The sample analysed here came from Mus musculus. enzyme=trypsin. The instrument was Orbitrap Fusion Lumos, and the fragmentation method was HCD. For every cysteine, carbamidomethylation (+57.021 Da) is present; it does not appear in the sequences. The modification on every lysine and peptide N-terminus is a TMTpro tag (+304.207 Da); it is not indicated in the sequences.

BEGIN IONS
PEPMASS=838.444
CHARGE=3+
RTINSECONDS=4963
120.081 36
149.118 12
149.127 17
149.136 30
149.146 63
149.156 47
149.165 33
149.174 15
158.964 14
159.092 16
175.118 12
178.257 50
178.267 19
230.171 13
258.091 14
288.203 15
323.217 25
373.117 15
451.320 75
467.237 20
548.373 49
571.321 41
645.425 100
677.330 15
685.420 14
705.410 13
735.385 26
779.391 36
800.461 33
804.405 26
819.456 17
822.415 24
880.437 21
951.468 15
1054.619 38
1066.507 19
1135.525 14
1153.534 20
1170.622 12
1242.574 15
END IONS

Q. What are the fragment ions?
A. y1 451.320, y2 548.373, y3 645.425, y3++ 323.217, b4 779.391, b5 880.437, b6 951.468, b7 1066.507, b8 1153.534, b8-H2O 1135.525, immonium W 159.092

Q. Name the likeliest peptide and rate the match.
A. {"MDEVTADSVTLSWEPPK": "near certain"}

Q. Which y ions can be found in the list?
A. y1, y2 and y3.

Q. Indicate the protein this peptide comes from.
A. Titin (Ttn, A2ASS6), residues 24039 to 24055.

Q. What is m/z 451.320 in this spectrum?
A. The peak at m/z 451.320 is the ion y1, which here means the last residue (K), charge 1+.

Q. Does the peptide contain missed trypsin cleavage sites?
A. It has none.